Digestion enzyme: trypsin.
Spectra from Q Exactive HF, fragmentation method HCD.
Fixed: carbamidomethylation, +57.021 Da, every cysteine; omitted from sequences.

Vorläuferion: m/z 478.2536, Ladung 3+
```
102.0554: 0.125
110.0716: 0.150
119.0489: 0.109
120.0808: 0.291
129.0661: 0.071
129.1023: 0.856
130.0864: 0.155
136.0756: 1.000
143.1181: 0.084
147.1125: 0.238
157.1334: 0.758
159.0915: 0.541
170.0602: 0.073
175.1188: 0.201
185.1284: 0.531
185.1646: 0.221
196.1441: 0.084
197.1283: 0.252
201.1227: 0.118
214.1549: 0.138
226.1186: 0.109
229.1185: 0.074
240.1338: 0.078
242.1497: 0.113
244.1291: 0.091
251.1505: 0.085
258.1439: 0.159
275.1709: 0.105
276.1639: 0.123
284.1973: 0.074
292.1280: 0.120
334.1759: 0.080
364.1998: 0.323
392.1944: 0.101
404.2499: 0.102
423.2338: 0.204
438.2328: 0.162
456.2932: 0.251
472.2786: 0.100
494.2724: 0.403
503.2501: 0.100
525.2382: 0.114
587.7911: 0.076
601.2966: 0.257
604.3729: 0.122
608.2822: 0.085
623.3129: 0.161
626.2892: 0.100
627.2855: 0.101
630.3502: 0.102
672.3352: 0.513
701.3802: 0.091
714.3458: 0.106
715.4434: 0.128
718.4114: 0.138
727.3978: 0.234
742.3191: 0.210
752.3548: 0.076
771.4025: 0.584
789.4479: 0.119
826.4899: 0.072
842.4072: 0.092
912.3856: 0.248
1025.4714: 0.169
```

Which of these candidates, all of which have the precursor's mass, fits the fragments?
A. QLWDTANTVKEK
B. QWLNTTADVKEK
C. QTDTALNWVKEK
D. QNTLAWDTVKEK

Candidate A: QLWDTANTVKEK. b and y ions matched to peaks: 6 for A, 2 for B, 2 for C and 4 for D.

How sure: 99%
What each peak is:
- imm. E, 102.0554
- y1-H2O, 129.1023
- y1-NH3, 130.0864
- y1, 147.1125
- imm. W, 159.0915
- a2, 214.1549
- b2, 242.1497
- y2-H2O, 258.1439
- y3, 404.2499
- y10-NH3^2, 587.7911
- y5, 604.3729
- b5-H2O, 626.2892
- b5-NH3, 627.2855
- y6-NH3, 701.3802
- y6, 718.4114
- y7, 789.4479
Probably co-isolated: ALVAYYQK, 2+, precursor 478.27. Ions: b2 185.1284, y2 275.1709, b3 284.1973, y3 438.2328, y4 601.2966, y5 672.3352, y6 771.4025